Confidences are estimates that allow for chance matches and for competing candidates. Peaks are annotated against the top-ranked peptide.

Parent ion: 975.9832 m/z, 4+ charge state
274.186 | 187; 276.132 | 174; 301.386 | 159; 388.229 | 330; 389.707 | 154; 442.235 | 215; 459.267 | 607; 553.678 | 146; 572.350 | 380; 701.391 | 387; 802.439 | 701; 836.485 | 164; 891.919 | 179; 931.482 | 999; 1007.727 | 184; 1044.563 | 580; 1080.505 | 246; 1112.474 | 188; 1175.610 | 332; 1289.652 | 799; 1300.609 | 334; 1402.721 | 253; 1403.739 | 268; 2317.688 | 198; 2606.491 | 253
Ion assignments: {"y8": 931.482, "y11": 1289.652, "y7": 802.439, "y4": 459.267, "y9": 1044.563, "y6": 701.391, "y5": 572.350, "y10": 1175.610, "y3": 388.229, "y12": 1402.721, "y4-NH3": 442.235, "y2": 274.186, "int. FQ": 276.132}
Rank 1: GALENTLADTEGRYSAMLAGFQTTINMLETELANVR (0.90)
Modified residues: none; Molecular formula: C166H270N46O58S2; Calculated mass: 3899.9034 Da; Precursor mass error: +0.1 ppm; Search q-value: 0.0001; Measured neutral mass: 3899.904 Da; Stretches of unproven order: G1-T24, V35-R36

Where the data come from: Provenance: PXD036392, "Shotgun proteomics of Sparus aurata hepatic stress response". The sample was prepared from Sparus aurata. Recorded for this sample: material: liver; trial: overcrowding; time: 54 days. Protease: trypsin. Spectrometer: Q Exactive.